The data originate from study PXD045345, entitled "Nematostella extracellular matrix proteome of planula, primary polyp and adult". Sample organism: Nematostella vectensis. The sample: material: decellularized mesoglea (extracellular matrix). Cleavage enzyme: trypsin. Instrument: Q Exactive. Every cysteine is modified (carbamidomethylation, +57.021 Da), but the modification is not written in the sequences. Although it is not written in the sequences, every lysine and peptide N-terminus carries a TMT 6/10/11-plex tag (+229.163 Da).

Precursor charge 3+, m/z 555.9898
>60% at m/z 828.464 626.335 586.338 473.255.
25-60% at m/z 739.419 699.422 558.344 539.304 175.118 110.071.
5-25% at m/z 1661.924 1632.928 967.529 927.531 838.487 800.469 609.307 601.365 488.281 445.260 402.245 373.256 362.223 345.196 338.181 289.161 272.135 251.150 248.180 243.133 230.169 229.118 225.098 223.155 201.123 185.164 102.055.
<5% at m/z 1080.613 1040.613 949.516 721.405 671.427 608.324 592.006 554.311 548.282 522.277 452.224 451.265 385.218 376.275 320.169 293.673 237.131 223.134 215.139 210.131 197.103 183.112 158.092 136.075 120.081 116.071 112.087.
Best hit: DQIIEVLSHINR
Probability: 99%
Elemental formula: C70[13C]4H125N20[15N]O22 | Calculated mass: 1664.9413 Da | Mass error: +3.8 ppm | Explained intensity: 89% | Protein match: RING-type domain-containing protein (NEMVEDRAFT_v1g208260, A7S847)
Peak identities: y1 +R (175.118), y2 +N (289.161), y3 +I (402.245), y4 +H (539.304), y5 +S (626.335), y6 +L (739.419), y7 +V (838.487), y8 +E (967.529), y9 +I (1080.613), b1 +D (345.196), b2 +Q (473.255), b3 +I (586.338), b4 +I (699.422), b5 +E (828.464), b6 +V (927.531), b7 +L (1040.613), y1-NH3 (158.092), y2-NH3 (272.135), y3-NH3 (385.218), y4-NH3 (522.277), y5-H2O (608.324), y5-NH3 (609.307), y6-H2O (721.405), y8-H2O (949.516), a2 (445.260), a3 (558.344), a4 (671.427), a5 (800.469), int(LS-H2O) (183.112), int(SH-CO) (197.103), int(LS) (201.123), int(IE-CO) (215.139), int(HI-CO) (223.155), int(SH) (225.098), int(EV) (229.118), int(IE) (243.133), int(HI) (251.150), int(LSH-H2O) (320.169), int(LSH) (338.181), int(LSHI) (451.265), int(SHIN) (452.224), imm. E (102.055), imm. H (110.071), imm. R-NH3 (112.087), tag ion (230.169)